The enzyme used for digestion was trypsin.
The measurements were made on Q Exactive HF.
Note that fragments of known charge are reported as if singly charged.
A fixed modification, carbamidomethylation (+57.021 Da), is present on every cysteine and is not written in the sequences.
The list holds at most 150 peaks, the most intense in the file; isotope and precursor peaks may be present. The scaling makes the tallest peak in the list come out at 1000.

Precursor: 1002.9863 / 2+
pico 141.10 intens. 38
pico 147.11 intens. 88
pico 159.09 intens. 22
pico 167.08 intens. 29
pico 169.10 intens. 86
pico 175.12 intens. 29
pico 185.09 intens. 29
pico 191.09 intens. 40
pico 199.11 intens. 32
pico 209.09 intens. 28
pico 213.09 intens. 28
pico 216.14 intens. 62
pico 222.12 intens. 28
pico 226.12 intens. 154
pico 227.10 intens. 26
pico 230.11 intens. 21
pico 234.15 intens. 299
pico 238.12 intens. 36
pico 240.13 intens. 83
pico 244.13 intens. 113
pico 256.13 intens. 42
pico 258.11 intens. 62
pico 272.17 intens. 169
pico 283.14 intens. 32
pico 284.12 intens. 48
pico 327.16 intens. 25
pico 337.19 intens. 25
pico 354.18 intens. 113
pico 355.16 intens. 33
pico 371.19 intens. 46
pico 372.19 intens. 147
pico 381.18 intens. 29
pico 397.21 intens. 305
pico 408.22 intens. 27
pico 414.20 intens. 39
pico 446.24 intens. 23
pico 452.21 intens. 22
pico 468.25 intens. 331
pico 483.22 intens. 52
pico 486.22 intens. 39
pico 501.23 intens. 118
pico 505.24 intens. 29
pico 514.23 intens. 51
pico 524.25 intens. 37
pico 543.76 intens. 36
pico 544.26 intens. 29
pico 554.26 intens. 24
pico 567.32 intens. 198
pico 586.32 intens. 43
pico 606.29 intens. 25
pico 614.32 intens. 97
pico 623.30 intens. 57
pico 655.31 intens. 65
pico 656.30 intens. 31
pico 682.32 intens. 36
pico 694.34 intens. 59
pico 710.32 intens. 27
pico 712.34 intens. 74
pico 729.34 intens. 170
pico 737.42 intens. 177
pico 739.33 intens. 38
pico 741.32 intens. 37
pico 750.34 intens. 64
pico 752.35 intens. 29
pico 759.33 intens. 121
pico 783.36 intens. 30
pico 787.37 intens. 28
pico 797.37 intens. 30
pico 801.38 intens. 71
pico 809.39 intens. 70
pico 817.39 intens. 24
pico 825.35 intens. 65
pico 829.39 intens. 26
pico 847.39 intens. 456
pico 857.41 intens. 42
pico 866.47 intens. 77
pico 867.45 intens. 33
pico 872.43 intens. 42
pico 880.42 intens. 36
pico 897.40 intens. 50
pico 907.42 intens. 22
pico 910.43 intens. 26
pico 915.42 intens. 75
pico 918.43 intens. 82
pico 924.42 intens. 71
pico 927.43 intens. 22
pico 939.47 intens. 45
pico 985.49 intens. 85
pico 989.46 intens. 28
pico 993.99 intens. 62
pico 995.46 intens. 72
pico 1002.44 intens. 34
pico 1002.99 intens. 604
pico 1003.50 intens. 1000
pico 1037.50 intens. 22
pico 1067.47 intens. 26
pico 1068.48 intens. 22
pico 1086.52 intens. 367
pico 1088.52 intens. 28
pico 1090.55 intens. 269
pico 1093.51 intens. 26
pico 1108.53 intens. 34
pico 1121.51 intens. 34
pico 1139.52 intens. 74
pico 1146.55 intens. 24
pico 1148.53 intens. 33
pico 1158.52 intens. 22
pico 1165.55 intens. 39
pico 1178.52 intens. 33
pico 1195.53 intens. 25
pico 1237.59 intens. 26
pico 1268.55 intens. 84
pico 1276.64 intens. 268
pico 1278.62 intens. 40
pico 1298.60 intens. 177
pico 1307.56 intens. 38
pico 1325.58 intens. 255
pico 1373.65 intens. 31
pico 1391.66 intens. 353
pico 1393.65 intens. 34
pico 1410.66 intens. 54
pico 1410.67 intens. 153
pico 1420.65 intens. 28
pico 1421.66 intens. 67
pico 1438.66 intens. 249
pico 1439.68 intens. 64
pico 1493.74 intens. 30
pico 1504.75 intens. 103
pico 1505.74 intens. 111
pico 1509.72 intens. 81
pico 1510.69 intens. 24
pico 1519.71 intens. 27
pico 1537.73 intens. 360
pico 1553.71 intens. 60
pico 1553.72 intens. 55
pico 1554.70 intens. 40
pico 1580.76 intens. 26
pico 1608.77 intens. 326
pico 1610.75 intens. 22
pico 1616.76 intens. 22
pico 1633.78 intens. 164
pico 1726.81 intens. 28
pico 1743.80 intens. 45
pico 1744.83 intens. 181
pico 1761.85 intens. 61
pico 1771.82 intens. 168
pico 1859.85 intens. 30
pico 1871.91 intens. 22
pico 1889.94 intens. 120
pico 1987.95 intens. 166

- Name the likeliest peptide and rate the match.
  DKQELDWSHEGIVAYSK
Confidence: 99%

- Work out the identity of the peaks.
  147.11 y1, 234.15 y2, 397.21 y3, 468.25 y4, 567.32 y5, 737.42 y7, 866.47 y8, 1090.55 y10, 1276.64 y11, 1391.66 y12, 1504.75 y13, 1633.78 y14, 1761.85 y15, 1889.94 y16, 244.13 b2, 372.19 b3, 501.23 b4, 614.32 b5, 729.34 b6, 915.42 b7, 1139.52 b9, 1268.55 b10, 1325.58 b11, 1438.66 b12, 1537.73 b13, 1608.77 b14, 1771.82 b15, 1373.65 y12-H2O, 1616.76 y14-NH3, 1744.83 y15-NH3, 872.43 y15-H2O²⁺, 226.12 b2-H2O, 227.10 b2-NH3, 354.18 b3-H2O, 355.16 b3-NH3, 483.22 b4-H2O, 1121.51 b9-H2O, 1307.56 b11-H2O, 1420.65 b12-H2O, 1519.71 b13-H2O, 216.14 a2, 586.32 a5, 1410.67 a12, 993.99 precursor-H2O²⁺, 1002.99 precursor²⁺, 230.11 int QE-CO, 258.11 int QE, 371.19 int QEL, 486.22 int QELD, 159.09 W immonium, 1439.68 b12 isotope